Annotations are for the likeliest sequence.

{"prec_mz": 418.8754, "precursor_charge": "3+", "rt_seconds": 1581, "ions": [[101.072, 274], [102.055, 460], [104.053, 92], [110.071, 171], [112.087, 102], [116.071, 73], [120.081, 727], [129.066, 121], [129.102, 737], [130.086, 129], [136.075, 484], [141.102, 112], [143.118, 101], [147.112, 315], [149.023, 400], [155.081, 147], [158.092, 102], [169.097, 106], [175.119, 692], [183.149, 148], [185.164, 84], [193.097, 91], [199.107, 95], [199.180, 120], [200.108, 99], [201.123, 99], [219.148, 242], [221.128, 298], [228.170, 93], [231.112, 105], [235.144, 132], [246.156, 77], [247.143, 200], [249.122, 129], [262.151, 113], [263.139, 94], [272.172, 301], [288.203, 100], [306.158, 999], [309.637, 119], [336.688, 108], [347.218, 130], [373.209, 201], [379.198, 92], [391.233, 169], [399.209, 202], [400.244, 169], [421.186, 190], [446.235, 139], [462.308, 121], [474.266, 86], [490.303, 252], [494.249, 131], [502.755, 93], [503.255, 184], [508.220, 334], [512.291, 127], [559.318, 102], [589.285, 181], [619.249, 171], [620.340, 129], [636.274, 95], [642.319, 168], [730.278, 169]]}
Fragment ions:
* 101.072 = immonium Q
* 102.055 = immonium E
* 104.053 = immonium M
* 112.087 = immonium R-NH3
* 136.075 = immonium Y
* 158.092 = y1-NH3
* 175.119 = y1
* 228.170 = b2
* 306.158 = y2
* 309.637 = y5-H2O²⁺
* 391.233 = b3
* 421.186 = y3
* 462.308 = a4
* 490.303 = b4
* 508.220 = y4
* 619.249 = y5-NH3
* 636.274 = y5
Peptide candidates:
1. KVYVEQSDMR | confident
Modifications: none | Mass error: -2.4 ppm | Share of listed intensity explained: 37% | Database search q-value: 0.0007 | Species: Marchantia polymorpha | Precursor neutral mass: 1253.604 Da

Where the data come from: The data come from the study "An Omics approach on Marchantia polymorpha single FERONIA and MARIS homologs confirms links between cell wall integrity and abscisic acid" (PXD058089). Derived from Marchantia polymorpha. Enzymatic digestion was performed using trypsin. Note that the data were acquired on Q Exactive Plus with HCD fragmentation.